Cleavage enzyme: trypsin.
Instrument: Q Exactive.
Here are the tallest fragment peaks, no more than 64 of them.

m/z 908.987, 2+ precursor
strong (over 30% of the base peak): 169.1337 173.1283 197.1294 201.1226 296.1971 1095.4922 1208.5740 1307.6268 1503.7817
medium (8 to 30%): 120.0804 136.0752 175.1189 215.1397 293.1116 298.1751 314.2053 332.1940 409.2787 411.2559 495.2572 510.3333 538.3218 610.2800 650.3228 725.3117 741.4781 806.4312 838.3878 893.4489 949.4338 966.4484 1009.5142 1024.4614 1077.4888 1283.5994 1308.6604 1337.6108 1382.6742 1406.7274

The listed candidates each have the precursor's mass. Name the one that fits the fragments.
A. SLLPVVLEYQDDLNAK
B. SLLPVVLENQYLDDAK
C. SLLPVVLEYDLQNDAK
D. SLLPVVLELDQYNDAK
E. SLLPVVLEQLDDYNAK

The answer is E. Matched b and y ions per candidate: 11 for A, 10 for B, 10 for C, 11 for D and 15 for E.

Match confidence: 99%
Fragment matches: 136.08 imm. Y; 169.13 int PV-CO; 173.13 a2; 197.13 int PV; 201.12 b2; 296.20 b3-H2O; 314.21 b3; 332.19 y3; 409.28 int LPVV; 411.26 b4; 495.26 y4; 510.33 b5; 538.32 int PVVLE; 610.28 y5; 725.31 y6; 838.39 y7; 949.43 y8-NH3; 966.45 y8; 1077.49 y9-H2O; 1095.49 y9; 1208.57 y10; 1307.63 y11; 1406.73 y12; 1503.78 y13